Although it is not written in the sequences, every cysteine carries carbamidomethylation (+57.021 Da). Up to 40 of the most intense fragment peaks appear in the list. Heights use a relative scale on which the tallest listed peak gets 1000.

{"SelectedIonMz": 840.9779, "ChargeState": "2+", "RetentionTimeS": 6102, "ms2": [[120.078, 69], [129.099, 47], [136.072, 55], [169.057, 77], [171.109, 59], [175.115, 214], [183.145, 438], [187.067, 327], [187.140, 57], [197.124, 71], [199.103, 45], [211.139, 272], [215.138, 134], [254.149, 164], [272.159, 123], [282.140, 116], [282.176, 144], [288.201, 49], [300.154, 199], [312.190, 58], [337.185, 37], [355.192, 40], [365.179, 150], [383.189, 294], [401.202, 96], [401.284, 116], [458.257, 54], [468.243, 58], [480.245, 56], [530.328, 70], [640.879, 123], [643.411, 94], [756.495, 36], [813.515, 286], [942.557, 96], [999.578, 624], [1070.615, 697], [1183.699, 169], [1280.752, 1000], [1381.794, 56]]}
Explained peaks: y2 +IR at 288.201 | y3 +L at 401.284 | y4 +E at 530.328 | y5 +L at 643.411 | y6 +L at 756.495 | y7 +G at 813.515 | y8 +E at 942.557 | y9 +G at 999.578 | y10 +A at 1070.615 | y11 +L at 1183.699 | y12 +P at 1280.752 | y12²⁺ at 640.879 | y13 +T at 1381.794 | b3 +EGL at 300.154 | b4 +T at 401.202 | b3-H2O at 282.140 | b4-H2O at 383.189 | b5-H2O at 480.245 | a3 at 272.159 | internal-LT at 215.138 | internal-LTP at 312.190 | internal-PLAGE at 468.243
Best match: EGLTPLAGEGLLELIR [firm]
PTMs: none
Formula: C75H129N19O24
Monoisotopic mass: 1679.9458 Da
Matched intensity: 66%
Bonds covered: 12 of 15
Protein: Beta sliding clamp (dnaN, A0A0K2G663)
Protein positions: 124-139
Precursor neutral mass: 1679.941 Da
Order taken from the database: E1-L3, I15-R16

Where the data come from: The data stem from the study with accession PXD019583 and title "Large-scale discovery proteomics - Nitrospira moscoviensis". Biological source: Nitrospira moscoviensis. Sample conditions: run type: fraction series; strain: M-1; genome: NZ_CP011801.1; material: cells; medium: NOB mineral salts medium with nitrite; setting: membrane bioreactor, steady state; extract: soluble protein fraction, high pH reversed-phase fractionated; fraction: high pH fraction 6. Proteins were proteolysed with trypsin. The measurements were made on Q Exactive.